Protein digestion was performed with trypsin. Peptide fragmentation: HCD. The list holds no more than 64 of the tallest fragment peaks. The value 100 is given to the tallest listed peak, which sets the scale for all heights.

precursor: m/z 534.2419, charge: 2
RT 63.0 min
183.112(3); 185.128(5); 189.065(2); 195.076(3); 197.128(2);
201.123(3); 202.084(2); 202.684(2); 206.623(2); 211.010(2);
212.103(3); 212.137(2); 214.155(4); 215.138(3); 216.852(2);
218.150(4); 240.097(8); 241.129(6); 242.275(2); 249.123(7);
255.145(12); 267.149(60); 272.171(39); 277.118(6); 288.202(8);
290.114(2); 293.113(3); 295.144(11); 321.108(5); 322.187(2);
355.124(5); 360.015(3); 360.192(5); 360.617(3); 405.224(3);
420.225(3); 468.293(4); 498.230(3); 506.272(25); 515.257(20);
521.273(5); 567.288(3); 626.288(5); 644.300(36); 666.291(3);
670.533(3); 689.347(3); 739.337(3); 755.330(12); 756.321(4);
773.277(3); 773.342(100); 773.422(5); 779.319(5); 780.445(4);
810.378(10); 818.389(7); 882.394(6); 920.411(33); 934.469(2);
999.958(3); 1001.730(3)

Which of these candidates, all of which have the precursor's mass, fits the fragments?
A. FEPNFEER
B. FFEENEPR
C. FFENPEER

Option: B; peptide: FFEENEPR.

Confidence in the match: near certain
What each peak is:
- 272.171: y2 +PR
- 515.257: y4 +NE
- 644.300: y5 +E
- 773.342: y6 +E
- 920.411: y7 +F
- 295.144: b2 +FF
- 255.145: y2-NH3
- 498.230: y4-NH3
- 626.288: y5-H2O
- 755.330: y6-H2O
- 756.321: y6-NH3
- 267.149: a2
- 249.123: internal-FE-CO
- 277.118: internal-FE